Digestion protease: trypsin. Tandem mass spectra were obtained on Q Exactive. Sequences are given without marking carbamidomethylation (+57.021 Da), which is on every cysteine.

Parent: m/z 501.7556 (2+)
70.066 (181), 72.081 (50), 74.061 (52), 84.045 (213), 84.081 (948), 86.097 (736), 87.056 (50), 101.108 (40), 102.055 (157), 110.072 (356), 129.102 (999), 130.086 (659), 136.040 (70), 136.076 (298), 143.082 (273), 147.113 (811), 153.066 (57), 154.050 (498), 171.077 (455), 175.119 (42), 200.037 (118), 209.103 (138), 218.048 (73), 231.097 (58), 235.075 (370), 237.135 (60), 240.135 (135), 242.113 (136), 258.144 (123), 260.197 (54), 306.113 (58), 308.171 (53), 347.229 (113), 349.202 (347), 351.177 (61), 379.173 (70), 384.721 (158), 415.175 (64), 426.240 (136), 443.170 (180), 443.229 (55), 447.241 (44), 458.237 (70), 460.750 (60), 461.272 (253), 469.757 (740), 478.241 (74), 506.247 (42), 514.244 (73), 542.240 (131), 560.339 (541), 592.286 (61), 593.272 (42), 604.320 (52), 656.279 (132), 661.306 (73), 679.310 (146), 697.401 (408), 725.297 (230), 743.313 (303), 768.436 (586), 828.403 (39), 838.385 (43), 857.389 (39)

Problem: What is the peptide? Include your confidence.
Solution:
1) SM(+15.99)AHVNSLK (confidence 99%)

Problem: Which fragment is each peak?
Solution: y1-H2O 129.102 | imm K-NH3 84.081 | y1 147.113 | p-CH4SO²⁺ 469.757 | imm L/I 86.097 | y1-NH3 130.086 | y7 768.436 | y5 560.339 | b2-CH4SO 171.077 | y6 697.401 | b2 235.075 | imm H 110.072 | y6²⁺ 349.202 | b7 743.313 | y4 461.272 | b7-H2O 725.297 | b4 443.170 | y7²⁺ 384.721 | int AH 209.103 | y8-CH4SO²⁺ 426.240 | b3-CH4SO 242.113 | b6 656.279 | b5 542.240 | y3 347.229 | b5-CH4SO 478.241 | a5 514.244 | b4-CH4SO 379.173 | y8²⁺ 458.237 | a4 415.175 | int HVN 351.177 | b6-CH4SO 592.286 | int HV 237.135 | b3 306.113 | y2 260.197 | int AHV 308.171 | imm N 87.056 | imm V 72.081 | b8-H2O 838.385 | imm K 101.108

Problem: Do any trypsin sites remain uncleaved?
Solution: No missed cleavages.

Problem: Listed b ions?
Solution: b2, b3, b4, b5, b6 and b7.